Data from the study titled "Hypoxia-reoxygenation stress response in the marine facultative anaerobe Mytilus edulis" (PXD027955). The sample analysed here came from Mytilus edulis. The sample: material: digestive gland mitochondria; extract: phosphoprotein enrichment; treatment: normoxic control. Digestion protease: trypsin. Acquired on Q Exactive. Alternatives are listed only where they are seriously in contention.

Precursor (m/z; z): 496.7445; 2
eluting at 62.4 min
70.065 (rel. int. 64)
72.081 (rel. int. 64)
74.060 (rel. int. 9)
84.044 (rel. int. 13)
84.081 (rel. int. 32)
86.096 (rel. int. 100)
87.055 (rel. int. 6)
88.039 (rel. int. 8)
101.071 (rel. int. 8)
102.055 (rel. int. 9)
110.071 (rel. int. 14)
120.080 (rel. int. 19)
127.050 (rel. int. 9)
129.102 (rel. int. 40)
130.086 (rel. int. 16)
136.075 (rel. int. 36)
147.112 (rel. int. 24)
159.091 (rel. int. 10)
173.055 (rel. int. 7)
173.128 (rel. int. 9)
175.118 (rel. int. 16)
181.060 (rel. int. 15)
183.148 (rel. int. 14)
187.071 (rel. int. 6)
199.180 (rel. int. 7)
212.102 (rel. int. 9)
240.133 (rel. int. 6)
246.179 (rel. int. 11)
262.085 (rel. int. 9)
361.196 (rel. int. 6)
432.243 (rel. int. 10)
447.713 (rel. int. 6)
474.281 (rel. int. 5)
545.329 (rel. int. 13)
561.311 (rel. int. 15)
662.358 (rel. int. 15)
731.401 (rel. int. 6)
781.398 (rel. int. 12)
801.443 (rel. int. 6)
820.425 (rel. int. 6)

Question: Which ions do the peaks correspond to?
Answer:
175.118 → y1 +R
361.196 → y2 +W
474.281 → y3 +L
561.311 → y4 +S
662.358 → y5 +T
820.425 → y7 +GT
173.055 → b2 +GD
74.060 → imm T
86.096 → imm L/I
88.039 → imm D
159.091 → imm W

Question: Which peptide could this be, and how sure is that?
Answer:
  GDGTTSLWR	0.99

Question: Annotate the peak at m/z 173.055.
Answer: The m/z 173.055 peak is b2, meaning the first 2 residues (GD), charge 1+.

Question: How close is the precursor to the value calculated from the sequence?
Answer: The m/z calculates to 496.7434, so the error is +2.2 ppm.